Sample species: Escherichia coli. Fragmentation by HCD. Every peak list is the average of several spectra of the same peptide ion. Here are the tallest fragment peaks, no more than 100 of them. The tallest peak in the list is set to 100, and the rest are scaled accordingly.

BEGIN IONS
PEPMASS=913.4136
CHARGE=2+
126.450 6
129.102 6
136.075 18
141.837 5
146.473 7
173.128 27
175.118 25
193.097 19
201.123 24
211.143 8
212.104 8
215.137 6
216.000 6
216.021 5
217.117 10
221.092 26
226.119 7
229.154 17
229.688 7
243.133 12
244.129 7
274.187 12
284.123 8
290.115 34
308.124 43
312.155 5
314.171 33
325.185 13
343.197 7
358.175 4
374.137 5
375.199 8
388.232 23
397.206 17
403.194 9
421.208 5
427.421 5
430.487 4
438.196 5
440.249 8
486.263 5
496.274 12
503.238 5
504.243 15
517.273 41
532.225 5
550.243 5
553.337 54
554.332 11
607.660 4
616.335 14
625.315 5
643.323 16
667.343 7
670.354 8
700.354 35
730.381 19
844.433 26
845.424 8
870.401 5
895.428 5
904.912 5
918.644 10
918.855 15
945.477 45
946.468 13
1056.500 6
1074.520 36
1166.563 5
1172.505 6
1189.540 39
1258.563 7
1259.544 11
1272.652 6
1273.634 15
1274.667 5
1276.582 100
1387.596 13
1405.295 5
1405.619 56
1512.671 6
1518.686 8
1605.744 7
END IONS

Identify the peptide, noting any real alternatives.
1) GYSLESDETNNVENVR	99%

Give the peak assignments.
136.075 (immonium Y) | 173.128 (int. SL-CO) | 175.118 (y1) | 193.097 (a2) | 201.123 (int. SL) | 215.137 (int. LE-CO) | 221.092 (b2) | 243.133 (int. LE) | 274.187 (y2) | 290.115 (b3-H2O) | 308.124 (b3) | 388.232 (y3) | 403.194 (b4-H2O) | 421.208 (b4) | 517.273 (y4) | 550.243 (b5) | 616.335 (y5) | 730.381 (y6) | 844.433 (y7) | 845.424 (y7 13C) | 904.912 (precursor-NH3++) | 945.477 (y8) | 946.468 (y8 13C) | 1056.500 (y9-H2O) | 1074.520 (y9) | 1172.505 (y10-NH3) | 1189.540 (y10) | 1258.563 (y11-H2O) | 1259.544 (y11-NH3) | 1276.582 (y11) | 1387.596 (y12-H2O) | 1405.619 (y12) | 1518.686 (y13) | 1605.744 (y14)

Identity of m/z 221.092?
The ion b2 accounts for m/z 221.092: the first 2 residues (GY), charge 1+.

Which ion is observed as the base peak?
m/z 1276.582: y11, the last 11 residues (SDETNNVENVR), charge 1+.

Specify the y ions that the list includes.
y1, y2, y3, y4, y5, y6, y7, y8, y9, y10, y11, y12, y13 and y14.